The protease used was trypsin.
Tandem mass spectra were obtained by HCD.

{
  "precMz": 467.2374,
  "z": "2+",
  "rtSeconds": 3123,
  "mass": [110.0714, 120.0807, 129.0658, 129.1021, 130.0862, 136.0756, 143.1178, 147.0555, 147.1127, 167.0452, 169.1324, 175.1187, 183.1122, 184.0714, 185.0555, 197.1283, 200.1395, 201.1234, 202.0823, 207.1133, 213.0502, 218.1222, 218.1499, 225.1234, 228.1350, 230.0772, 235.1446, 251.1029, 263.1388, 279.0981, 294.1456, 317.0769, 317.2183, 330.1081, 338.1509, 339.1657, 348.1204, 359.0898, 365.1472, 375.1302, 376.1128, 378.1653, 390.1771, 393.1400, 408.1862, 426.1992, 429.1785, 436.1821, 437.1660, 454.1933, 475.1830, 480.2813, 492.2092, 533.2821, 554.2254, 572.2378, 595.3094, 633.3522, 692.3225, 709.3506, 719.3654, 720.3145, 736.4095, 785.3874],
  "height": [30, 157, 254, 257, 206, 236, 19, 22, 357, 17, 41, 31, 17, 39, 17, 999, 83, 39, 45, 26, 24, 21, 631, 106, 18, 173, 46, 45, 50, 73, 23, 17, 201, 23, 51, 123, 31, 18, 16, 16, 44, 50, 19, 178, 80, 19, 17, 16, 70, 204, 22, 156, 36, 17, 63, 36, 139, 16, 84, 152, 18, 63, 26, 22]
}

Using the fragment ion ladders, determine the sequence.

With m/z 467.2374 and charge 2+, the precursor has a neutral mass of 932.460 Da.

y-ion ladder, read starting at the C-terminus, from H2O plus a proton (19.018):
y1 147.1127: +128.0949 = K
y2 218.1499: +71.0372 = A
y3 317.2183: +99.0684 = V
y4 480.2813: +163.0630 = Y
y5 595.3094: +115.0281 = D
y6 709.3506: +114.0412 = N
The whole peptide (MH+) lies 224.12 above the last y ion, matching an open gap

b series | from N-terminus | start H+ (1.007):
b? 225.1234: +224.1161 = an open gap
b? 339.1657: +114.0423 = N
b? 454.1933: +115.0276 = D

Partial sequence: <gap 224.1161>NDYVAK.

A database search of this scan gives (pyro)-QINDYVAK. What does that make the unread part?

(pyro)-QI weighs 224.116, for the gap of 224.1161.
Calculated mass 932.460 Da; observed 932.460 Da.

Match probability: 99%
Fragment assignments: 129.1021 is y1-H2O, 130.0862 is y1-NH3, 136.0756 is imm. Y, 147.1127 is y1, 197.1283 is a2, 200.1395 is y2-H2O, 201.1234 is y2-NH3, 202.0823 is internal-ND-CO, 207.1133 is b2-H2O, 218.1499 is y2, 225.1234 is b2, 228.1350 is internal-IN, 230.0772 is internal-ND, 235.1446 is internal-YV-CO, 251.1029 is internal-DY-CO, 263.1388 is internal-YV, 279.0981 is internal-DY, 317.2183 is y3, 339.1657 is b3, 378.1653 is internal-DYV, 393.1400 is internal-NDY, 426.1992 is a4, 436.1821 is b4-H2O, 437.1660 is b4-NH3, 454.1933 is b4, 480.2813 is y4, 492.2092 is internal-NDYV, 595.3094 is y5, 692.3225 is y6-NH3, 709.3506 is y6